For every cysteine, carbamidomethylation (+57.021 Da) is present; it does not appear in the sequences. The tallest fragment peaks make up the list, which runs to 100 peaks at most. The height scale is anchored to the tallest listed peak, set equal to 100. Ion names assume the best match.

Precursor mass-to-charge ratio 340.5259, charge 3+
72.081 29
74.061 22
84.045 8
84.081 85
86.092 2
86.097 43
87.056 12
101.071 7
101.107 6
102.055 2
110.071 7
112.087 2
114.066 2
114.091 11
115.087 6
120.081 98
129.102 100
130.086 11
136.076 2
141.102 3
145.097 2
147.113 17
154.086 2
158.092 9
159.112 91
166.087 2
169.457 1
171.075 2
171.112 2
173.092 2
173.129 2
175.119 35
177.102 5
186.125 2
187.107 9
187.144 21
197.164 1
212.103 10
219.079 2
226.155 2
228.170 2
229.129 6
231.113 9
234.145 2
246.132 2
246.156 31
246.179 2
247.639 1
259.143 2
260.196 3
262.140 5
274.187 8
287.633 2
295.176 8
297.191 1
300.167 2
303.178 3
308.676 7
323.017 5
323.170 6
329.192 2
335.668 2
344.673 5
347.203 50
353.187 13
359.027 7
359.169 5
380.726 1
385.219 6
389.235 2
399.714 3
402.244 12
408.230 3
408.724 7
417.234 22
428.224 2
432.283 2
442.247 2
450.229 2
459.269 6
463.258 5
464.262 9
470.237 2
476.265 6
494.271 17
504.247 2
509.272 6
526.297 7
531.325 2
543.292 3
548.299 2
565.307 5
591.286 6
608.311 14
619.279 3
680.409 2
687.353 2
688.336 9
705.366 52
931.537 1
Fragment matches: 175.12 -> y1 +R, 246.16 -> y2 +A, 347.20 -> y3 +T, 494.27 -> y4 +F, 247.64 -> y4^2+, 608.31 -> y5 +N, 705.37 -> y6 +P, 353.19 -> y6^2+, 417.23 -> y7^2+ +K, 187.11 -> b2 +SV, 526.30 -> b5 +KPN, 158.09 -> y1-NH3, 229.13 -> y2-NH3, 329.19 -> y3-H2O, 476.27 -> y4-H2O, 591.29 -> y5-NH3, 687.35 -> y6-H2O, 688.34 -> y6-NH3, 344.67 -> y6-NH3^2+, 408.23 -> y7-H2O^2+, 408.72 -> y7-NH3^2+, 297.19 -> b3-H2O, 509.27 -> b5-NH3, 159.11 -> a2, 145.10 -> int. TA-CO, 173.09 -> int. TA, 212.10 -> int. PN, 226.16 -> int. KP, 228.17 -> int. VK, 359.17 -> int. PNF, 72.08 -> immonium V, 74.06 -> immonium T, 84.08 -> immonium K-NH3, 87.06 -> immonium N, 101.11 -> immonium K, 112.09 -> immonium R-NH3, 120.08 -> immonium F
Putative peptide: SVKPNFTAR
Reliability: firm, 99%
Modifications: none
Mass error: -0.1 ppm
Matched intensity: 62%
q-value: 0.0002

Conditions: Organism of origin: Mus musculus. The sample: strain: Pkd1 flox/flox; Pax8rtTA; TetOCre; material: primary kidney cell culture; extract: anti-Anks3 immunoprecipitate, 75 kDa gel band. Digestion was done with trypsin. The mass spectrometer was Q Exactive Plus.